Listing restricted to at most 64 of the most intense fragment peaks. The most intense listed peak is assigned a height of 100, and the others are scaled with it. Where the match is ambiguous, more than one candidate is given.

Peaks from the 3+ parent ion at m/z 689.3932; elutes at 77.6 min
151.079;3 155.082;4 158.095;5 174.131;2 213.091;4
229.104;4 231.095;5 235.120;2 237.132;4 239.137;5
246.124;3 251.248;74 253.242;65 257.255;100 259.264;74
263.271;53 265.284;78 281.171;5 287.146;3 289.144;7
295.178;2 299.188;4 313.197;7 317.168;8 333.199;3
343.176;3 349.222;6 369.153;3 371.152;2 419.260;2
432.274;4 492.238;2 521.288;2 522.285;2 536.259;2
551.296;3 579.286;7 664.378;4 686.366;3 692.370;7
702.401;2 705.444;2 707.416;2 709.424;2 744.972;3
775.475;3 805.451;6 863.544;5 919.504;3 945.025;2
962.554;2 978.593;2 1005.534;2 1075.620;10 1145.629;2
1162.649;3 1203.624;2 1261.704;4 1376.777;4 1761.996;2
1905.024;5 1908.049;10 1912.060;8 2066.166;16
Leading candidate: [TMTpro]-NC[Carbamidomethyl]IIVSPDAGGAK[TMTpro]R
Match probability: 90%
Precursor mass error: -1.0 ppm; Bond coverage: 7 of 13; Observed mass: 2065.158 Da; Residues the ladder does not order: P7-D8, A9-R14
Marked peaks: 158.095 is y1-NH3; 419.260 is b1; 432.274 is y6 2+; 551.296 is a2; 579.286 is b2; 664.378 is a3; 692.370 is b3; 775.475 is y5-NH3; 805.451 is b4; 863.544 is y6; 1075.620 is y8; 1145.629 is y9-NH3; 1162.649 is y9; 1203.624 is b8; 1261.704 is y10; 2066.166 is parent

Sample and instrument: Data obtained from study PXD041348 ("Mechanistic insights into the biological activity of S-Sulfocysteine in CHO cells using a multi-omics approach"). The sample material stems from Cricetulus griseus. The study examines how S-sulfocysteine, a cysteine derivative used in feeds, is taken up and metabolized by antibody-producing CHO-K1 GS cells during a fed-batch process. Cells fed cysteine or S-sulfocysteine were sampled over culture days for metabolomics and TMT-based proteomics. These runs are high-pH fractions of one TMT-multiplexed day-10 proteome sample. Cleavage enzyme: trypsin. MS instrument: timsTOF Pro.